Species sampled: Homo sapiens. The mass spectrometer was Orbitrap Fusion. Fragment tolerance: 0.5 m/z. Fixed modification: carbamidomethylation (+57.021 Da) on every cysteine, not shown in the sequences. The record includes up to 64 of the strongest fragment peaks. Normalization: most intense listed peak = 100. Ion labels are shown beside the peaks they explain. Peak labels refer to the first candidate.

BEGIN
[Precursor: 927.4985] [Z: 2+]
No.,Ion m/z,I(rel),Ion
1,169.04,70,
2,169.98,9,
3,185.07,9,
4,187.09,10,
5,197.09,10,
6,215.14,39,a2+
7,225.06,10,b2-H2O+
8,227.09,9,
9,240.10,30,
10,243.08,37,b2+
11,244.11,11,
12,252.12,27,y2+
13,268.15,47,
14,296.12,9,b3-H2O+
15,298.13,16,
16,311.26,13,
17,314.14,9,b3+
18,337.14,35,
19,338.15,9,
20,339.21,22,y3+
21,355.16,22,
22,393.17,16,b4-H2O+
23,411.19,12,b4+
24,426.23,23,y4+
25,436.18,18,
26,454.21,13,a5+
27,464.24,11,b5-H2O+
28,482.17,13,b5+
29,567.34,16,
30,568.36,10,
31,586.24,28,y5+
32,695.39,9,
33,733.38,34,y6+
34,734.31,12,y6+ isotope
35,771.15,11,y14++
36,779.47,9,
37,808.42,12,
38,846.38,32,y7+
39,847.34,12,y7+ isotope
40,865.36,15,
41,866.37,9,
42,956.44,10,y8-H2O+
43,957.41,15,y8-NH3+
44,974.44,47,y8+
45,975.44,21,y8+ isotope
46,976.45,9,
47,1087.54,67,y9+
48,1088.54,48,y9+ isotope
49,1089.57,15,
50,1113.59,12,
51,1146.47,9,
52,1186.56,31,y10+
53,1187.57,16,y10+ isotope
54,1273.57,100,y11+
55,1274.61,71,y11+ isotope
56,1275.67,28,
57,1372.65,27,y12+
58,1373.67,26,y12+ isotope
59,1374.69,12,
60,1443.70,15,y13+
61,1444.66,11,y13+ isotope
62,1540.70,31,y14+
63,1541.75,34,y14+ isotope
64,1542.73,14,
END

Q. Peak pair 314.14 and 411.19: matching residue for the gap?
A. Gap of 97.05 observed, consistent with residue mass 97.05 for proline (P).

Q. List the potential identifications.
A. ELAPAVSVLQLFCSSPK[Label:13C(6)15N(2)] (0.99)

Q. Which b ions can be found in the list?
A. b2, b3, b4 and b5.

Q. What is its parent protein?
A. Coatomer subunit gamma-2 (COPG2, Q9UBF2), residues 284 to 300; it is shared, with other genes numbering 1.

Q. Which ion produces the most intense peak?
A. m/z 1273.57 is y11+: the last 11 residues (SVLQLFCSSPK), charge 1+.

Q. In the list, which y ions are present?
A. y2, y3, y4, y5, y6, y7, y8, y9, y10, y11, y12, y13 and y14.